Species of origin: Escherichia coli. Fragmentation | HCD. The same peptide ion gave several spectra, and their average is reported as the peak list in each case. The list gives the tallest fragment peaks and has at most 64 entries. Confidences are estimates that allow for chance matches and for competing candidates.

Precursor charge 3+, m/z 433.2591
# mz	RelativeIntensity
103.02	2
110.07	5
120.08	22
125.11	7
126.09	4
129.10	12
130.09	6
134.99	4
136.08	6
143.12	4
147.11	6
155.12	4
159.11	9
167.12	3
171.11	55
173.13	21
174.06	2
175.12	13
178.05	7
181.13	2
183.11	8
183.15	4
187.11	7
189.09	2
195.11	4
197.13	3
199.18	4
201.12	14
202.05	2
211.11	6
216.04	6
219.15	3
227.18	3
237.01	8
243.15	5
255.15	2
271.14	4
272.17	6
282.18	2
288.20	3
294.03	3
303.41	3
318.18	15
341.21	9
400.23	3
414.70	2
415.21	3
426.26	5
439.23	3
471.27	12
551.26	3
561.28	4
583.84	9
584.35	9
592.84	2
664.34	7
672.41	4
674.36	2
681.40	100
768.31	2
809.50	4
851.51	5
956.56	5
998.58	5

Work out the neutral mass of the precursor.
1296.755 Da, i.e. (m/z − 1.00728) × 3.

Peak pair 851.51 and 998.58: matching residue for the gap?
The peaks are 147.07 apart, matching phenylalanine (F) with residue mass 147.07.

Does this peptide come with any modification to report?
Yes, it bears acetylation on K5.

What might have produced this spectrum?
LSVFK[+42.0106]PIAQPR
Confidence: almost certain, 99%

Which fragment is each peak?
- immonium F, 120.08
- immonium K(ac)-NH3, 126.09
- immonium K(ac), 143.12
- int SV-CO, 159.11
- a2, 173.13
- y1, 175.12
- b2-H2O, 183.11
- int SV, 187.11
- b2, 201.12
- y2-NH3, 255.15
- y2, 272.17
- b3-H2O, 282.18
- int FK[+42.0106], 318.18
- y6^2, 341.21
- y3, 400.23
- y7^2, 426.26
- y4, 471.27
- y10-H2O^2, 583.84
- y5, 584.35
- y10^2, 592.84
- y6, 681.40
- b7-H2O, 809.50
- y7, 851.51
- y8, 998.58

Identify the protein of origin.
Phosphate acetyltransferase (pta, P0A9M8), residues 34 to 44.

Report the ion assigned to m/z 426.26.
m/z 426.26, ion y7^2, the last 7 residues (KPIAQPR), charge 2+.

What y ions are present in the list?
y1, y2, y3, y4, y5, y6, y7, y8 and y10.